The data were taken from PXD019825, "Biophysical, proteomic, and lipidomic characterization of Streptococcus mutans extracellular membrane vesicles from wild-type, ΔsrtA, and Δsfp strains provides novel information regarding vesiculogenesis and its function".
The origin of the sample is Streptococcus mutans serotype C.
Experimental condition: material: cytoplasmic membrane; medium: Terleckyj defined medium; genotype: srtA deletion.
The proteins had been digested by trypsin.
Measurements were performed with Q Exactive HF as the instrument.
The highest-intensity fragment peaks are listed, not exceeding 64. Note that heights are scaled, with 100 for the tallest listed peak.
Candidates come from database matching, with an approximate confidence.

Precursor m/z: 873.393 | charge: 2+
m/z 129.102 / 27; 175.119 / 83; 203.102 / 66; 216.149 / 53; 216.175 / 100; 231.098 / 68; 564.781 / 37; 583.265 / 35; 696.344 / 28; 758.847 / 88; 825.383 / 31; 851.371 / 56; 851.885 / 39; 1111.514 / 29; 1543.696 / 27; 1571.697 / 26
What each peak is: {"175.119": "y1", "583.265": "y4", "696.344": "y5", "825.383": "y6", "564.781": "y8^2+", "231.098": "b2", "1571.697": "b12", "1111.514": "y8-NH3", "203.102": "a2"}
Best hit: TEEEEFREIYNMR
Conf.: 99%
Molecular formula: C74H112N20O27S | Share of listed intensity explained: 51% | Bonds covered: 6 of 12 | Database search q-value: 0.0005 | Neutral mass: 1744.771 Da